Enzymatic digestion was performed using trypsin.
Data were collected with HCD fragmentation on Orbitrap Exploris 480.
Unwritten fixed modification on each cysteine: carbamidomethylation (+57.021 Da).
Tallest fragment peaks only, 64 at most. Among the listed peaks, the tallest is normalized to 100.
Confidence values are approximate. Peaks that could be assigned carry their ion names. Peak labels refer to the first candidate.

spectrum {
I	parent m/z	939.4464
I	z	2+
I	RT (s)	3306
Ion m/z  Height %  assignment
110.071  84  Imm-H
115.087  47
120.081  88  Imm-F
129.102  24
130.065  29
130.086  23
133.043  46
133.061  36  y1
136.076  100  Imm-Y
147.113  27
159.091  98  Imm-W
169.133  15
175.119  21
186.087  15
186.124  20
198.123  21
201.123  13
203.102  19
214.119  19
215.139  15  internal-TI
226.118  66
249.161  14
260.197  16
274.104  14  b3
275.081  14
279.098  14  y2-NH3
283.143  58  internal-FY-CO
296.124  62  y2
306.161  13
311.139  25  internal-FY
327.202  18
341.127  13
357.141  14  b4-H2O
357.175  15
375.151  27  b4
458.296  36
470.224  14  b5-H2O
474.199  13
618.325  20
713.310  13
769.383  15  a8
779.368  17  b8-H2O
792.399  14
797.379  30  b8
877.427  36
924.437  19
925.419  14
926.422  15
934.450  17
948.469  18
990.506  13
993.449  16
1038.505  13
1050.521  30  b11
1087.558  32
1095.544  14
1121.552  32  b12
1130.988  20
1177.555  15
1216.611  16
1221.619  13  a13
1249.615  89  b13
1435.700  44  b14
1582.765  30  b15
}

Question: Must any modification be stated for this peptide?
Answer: No, none to report.

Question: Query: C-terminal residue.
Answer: N = asparagine.

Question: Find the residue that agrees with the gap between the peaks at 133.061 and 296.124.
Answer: A residue mass of 163.063, that of tyrosine (Y), matches the observed gap of 163.063.

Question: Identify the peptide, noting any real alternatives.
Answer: TGDTIATHPGVAQWFYN (prob. 99%)